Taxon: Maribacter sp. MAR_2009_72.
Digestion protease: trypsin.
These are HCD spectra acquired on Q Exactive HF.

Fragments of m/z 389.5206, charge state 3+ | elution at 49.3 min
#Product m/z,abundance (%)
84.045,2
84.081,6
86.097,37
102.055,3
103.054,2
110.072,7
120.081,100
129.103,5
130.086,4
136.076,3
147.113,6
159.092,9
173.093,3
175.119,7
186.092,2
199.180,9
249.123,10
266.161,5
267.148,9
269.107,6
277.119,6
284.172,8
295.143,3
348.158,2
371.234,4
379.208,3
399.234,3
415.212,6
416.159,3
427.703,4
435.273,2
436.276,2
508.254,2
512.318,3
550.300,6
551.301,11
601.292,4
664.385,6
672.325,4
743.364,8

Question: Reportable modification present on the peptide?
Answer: None to report.

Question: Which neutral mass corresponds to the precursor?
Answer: Multiplying (m/z − 1.00728) by 3 gives a neutral mass of 1165.540 Da.

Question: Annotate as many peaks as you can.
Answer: imm E-H2O = 84.045; imm K-NH3 = 84.081; imm E = 102.055; imm H = 110.072; imm F = 120.081; y1-H2O = 129.103; y1-NH3 = 130.086; y1 = 147.113; imm W = 159.092; internal FE-CO = 249.123; y2-H2O = 266.161; a2 = 267.148; internal MH = 269.107; internal FE = 277.119; y2 = 284.172; b2 = 295.143; internal FEA = 348.158; y3 = 415.212; y7-H2O(2+) = 427.703; y4 = 601.292; y5 = 672.325; y6 = 743.364

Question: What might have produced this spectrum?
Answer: FFEAAWMHK
Probability correct: 0.99
Likely interfering peptide: RELIFEGFR (3+, m/z 389.55): y1 = 175.119; y3 = 379.208; b3 = 399.234; y4 = 508.254; b4 = 512.318